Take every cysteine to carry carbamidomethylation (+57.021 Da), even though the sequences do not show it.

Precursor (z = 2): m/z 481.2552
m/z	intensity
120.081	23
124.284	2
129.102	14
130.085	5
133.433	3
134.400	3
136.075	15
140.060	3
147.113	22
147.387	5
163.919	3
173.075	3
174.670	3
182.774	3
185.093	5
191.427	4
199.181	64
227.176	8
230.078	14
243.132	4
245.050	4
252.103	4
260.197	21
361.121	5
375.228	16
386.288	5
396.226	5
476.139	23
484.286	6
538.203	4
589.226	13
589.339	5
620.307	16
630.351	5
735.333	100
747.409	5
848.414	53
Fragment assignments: y1 +K (147.113) | y2 +L (260.197) | y5 +NMD (620.307) | y6 +D (735.333) | y7 +L (848.414) | b2 +LL (227.176) | y1-H2O (129.102) | y1-NH3 (130.085) | a2 (199.181) | internal DN (230.078)
Proposed peptide: LLDNMDLK
Match confidence: 0.99
Modified residues: none; Formula: C41H72N10O14S; Mass error: +0.9 ppm; Cleavages seen: 5 of 7; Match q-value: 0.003; Protein: Ras GTPase-activating-like protein IQGAP1 (LOC113496366, A0A7E5VSN3); Residues: 888-895; Residues whose order the peaks leave open: N4-D6

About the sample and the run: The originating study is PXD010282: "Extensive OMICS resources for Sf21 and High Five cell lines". The study covers Spodoptera frugiperda and Trichoplusia ni. Recorded for this sample: strain: High Five; material: cells; extract: tryptic peptides, high pH reversed-phase prefractionated; method: MaxQuant Andromeda peak list, HCD FTMS. Digestion was done with trypsin. The peak lists were processed by MaxQuant, which moves fragments of known charge to their 1+ m/z.